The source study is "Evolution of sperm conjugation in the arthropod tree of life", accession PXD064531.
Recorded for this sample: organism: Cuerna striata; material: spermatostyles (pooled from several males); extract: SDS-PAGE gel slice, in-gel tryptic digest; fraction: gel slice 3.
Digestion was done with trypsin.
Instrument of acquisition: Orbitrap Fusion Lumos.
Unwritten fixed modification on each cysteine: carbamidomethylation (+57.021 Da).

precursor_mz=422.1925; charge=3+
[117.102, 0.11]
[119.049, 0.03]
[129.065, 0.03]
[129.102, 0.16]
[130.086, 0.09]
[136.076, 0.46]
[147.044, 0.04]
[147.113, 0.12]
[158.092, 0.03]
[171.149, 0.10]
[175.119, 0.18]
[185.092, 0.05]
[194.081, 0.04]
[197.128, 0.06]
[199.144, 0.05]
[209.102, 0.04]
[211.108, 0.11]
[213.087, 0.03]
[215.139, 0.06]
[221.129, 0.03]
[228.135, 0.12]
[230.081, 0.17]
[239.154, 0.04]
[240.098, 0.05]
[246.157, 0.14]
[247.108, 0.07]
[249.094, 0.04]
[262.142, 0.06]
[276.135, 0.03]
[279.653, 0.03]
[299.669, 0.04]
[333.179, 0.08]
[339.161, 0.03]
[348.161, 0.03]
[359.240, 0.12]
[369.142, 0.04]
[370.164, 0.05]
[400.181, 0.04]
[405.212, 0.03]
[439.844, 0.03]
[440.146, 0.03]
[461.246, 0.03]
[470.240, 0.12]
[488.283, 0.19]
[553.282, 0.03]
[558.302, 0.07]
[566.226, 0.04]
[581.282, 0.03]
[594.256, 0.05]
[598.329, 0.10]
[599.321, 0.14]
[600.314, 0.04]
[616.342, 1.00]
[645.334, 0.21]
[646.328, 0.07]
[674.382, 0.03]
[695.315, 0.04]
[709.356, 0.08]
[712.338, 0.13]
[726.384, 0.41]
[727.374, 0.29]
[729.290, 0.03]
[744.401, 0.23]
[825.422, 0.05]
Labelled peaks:
| m/z | ion |
|---|---|
| 147.113 | y1 +K |
| 262.142 | y2 +D |
| 333.179 | y3 +A |
| 470.240 | y4 +H |
| 712.338 | y6 +NQ |
| 825.422 | y7 +L |
| 440.146 | b3 +YM[+15.9949]E |
| 129.102 | y1-18 |
| 130.086 | y1-17 |
| 695.315 | y6-17 |
| 348.161 | y6-17^2 |
| 247.108 | b2-64 |
| 136.076 | immonium Y |
Call: YM[+15.9949]ELNQHADK (prob. 0.99)
Mods: oxidation on M2 | Molecular formula: C53H81N15O19S | Mass error: +0.2 ppm | Matched intensity: 22% | Bonds covered: 6 of 9 | From protein: isocitrate dehydrogenase (NAD(+)) (g.35374, A0A1B6GXP0) | Protein positions: 173-182 | Residues the ladder does not order: Y1-E3, N5-Q6
Probably mixed in: VQQELAR, 2+, precursor 422.24. Ions: y1 175.119, b2 228.135, y2 246.157, y3 359.240, y4 488.283, y5 616.342, y6 744.401